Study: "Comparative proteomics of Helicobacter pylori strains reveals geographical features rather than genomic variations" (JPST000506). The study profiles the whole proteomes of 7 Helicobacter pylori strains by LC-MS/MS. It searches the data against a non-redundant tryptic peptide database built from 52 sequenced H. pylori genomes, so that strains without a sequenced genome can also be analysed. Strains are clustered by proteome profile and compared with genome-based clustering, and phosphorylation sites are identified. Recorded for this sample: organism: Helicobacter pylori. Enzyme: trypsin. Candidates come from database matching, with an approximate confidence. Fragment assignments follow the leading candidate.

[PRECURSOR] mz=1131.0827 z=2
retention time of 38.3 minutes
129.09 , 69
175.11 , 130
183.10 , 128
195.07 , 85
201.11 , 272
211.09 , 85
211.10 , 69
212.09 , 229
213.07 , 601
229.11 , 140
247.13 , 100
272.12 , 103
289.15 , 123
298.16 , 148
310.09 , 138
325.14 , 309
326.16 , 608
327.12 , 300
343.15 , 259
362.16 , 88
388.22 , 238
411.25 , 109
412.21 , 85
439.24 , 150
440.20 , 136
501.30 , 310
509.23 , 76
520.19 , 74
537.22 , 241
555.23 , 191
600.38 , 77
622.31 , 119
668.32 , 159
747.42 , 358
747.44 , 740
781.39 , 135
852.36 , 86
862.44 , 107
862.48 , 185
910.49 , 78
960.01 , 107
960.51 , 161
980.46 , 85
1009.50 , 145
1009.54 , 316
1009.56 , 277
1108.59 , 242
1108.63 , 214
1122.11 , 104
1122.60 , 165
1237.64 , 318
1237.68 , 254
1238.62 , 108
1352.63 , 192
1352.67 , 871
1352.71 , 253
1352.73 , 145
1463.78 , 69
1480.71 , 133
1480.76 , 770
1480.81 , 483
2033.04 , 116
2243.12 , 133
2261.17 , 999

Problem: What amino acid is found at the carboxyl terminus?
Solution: R, that is, arginine.

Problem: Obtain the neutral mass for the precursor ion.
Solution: Subtract 1.00728 from the m/z and multiply the result by 2: 2260.151 Da.

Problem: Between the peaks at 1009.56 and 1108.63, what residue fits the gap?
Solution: The residue mass of valine (V) is 99.07, which matches the gap of 99.07.

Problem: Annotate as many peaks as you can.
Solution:
* 501.30 = y4
* 600.38 = y5 +V
* 747.44 = y6 +F
* 862.48 = y7 +D
* 1009.56 = y8 +F
* 1108.63 = y9 +V
* 1237.64 = y10 +E
* 1352.67 = y11 +D
* 1480.76 = y12 +K
* 960.01 = y16 2+
* 2033.04 = y17 +N
* 555.23 = b5
* 668.32 = b6 +I
* 781.39 = b7 +I
* 1463.78 = y12-NH3
* 537.22 = b5-H2O
* 1122.11 = prec-H2O 2+
* 1122.60 = prec-NH3 2+
* 2261.17 = prec
* 960.51 = y16 2+ iso1

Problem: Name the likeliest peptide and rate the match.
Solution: EVNPDIIKDEVFDFVIVNR
Probability correct: 0.99

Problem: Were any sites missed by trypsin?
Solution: 1 in total, after K8.

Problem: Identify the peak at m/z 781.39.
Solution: The ion observed at m/z 781.39 is b7. It represents the first 7 residues (EVNPDII), charge 1+.

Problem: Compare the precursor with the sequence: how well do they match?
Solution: Theory gives m/z 1131.0943; the error is then -10.2 ppm.

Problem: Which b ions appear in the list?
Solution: b5, b6 and b7.